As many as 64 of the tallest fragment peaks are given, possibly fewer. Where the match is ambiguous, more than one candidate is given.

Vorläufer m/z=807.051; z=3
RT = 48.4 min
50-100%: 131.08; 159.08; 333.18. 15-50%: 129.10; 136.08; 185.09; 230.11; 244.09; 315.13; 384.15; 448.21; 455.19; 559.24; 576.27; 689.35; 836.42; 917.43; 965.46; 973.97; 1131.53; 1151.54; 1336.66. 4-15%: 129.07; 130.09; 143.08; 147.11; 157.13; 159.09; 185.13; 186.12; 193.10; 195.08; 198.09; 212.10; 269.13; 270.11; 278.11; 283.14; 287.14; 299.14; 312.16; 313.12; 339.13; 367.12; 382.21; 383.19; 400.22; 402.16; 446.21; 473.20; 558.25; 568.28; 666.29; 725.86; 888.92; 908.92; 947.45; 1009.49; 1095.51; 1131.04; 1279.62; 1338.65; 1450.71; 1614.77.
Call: SAAGDALGYYNGKWEFLQDGEK (prob. 99%)
Modifications: none; Monoisotopic mass: 2418.1128 Da; Species: Homo sapiens; Order not shown by the fragments: S1-A2, G12-K13, G20-E21
Fragment assignments:
  131.08 a2
  159.08 b2
  333.18 y3
  244.09 QD internal
  1151.54 y9
  836.42 y7
  384.15 b5-H2O
  136.08 Imm-Y
  917.43 y15++
  965.46 y8
  689.35 y6
  448.21 y4
  129.10 y1-H2O
  315.13 AAGD internal
  576.27 y5
  559.24 y5-NH3
  455.19 b6-H2O
  230.11 b3
  973.97 y16++
  1336.66 y11
  1131.53 y20++ isotope
  147.11 y1
  287.14 b4
  1009.49 y17++
  212.10 b3-H2O
  947.45 y8-H2O
  558.25 y5-H2O
  1450.71 y12
  130.09 y1-NH3
  129.07 AG internal
  1095.51 y19++
  888.92 y14++
  278.11 YN internal
  568.28 b7-H2O
  725.86 y12++
  402.16 b5
  1131.04 y20++
  908.92 y15-NH3++
  185.13 AL internal
  269.13 b4-H2O
  473.20 b6
  143.08 AA internal
  157.13 AL-CO internal
  159.09 Imm-W
  186.12 GK internal

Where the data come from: Species sampled: Homo sapiens. Fragmentation by HCD.